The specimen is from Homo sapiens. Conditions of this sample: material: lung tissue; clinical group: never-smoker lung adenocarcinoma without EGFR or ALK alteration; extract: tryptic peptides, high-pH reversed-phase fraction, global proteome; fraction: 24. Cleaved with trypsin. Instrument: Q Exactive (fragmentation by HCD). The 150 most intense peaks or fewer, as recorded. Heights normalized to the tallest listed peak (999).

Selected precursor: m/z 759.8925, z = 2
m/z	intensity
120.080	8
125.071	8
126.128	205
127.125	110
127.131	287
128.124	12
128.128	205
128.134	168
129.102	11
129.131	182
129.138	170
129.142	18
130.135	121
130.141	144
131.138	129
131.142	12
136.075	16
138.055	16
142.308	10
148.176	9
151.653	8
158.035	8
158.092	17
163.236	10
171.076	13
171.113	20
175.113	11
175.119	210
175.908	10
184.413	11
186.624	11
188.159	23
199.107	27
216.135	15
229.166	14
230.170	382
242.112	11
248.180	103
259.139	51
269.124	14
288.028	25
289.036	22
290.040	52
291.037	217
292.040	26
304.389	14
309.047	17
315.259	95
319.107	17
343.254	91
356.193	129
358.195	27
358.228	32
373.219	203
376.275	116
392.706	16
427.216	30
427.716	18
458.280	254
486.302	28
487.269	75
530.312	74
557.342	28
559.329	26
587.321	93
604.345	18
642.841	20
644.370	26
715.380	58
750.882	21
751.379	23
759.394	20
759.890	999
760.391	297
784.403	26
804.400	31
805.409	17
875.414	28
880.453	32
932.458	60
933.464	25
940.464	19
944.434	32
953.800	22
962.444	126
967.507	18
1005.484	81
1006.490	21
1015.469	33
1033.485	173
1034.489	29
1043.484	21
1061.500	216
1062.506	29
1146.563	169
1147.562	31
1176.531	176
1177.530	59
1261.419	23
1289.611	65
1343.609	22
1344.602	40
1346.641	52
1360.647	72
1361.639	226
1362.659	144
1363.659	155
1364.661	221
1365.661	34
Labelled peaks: 175.12 (y1 +R), 373.22 (y3 +PT), 486.30 (y4 +I), 557.34 (y5 +A), 644.37 (y6 +S), 804.40 (y7 +C[Carbamidomethyl]), 932.46 (y8 +Q), 1061.50 (y9 +E), 1176.53 (y10 +D), 343.25 (b1 +[TMT6plex]-L), 458.28 (b2 +D), 587.32 (b3 +E), 715.38 (b4 +Q), 875.41 (b5 +C[Carbamidomethyl]), 962.44 (b6 +S), 1033.49 (b7 +A), 1146.56 (b8 +I), 158.09 (y1-NH3), 259.14 (y2-NH3), 356.19 (y3-NH3), 1043.48 (y9-H2O), 944.43 (b6-H2O), 1015.47 (b7-H2O), 315.26 (a1), 559.33 (a3), 1005.48 (a7), 750.88 (parent-H2O++), 751.38 (parent-NH3++), 759.89 (parent++), 171.11 (internal PT-CO), 199.11 (internal PT), 319.11 (internal C[Carbamidomethyl]SA), 230.17 (cleaved tag), 126.13 (tag reporter), 127.13 (tag reporter), 127.13 (tag reporter), 128.12 (tag reporter), 128.13 (tag reporter), 128.13 (tag reporter), 129.13 (tag reporter), 129.14 (tag reporter), 129.14 (tag reporter), 130.14 (tag reporter), 130.14 (tag reporter), 131.14 (tag reporter), 131.14 (tag reporter), 760.39 (parent++ M+1), 805.41 (y7 M+1), 933.46 (y8 M+1), 1006.49 (a7 M+1), 1034.49 (b7 M+1), 1062.51 (y9 M+1), 1147.56 (b8 M+1), 1177.53 (y10 M+1)
Ranked matches:
1) [TMT6plex]-LDEQC[Carbamidomethyl]SAIPTR (0.99)
Mods: a TMT 6/10/11-plex tag on the N-terminus and carbamidomethylation on C5
Chemical formula: C60[13C]4H108N17[15N]O22S
Calculated monoisotopic mass: 1517.7711 Da
Precursor error: -0.4 ppm
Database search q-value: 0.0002
Protein: Anaphase-promoting complex subunit 4 (ANAPC4, Q9UJX5)
Organism: Homo sapiens
Order not shown by the fragments: P9-T10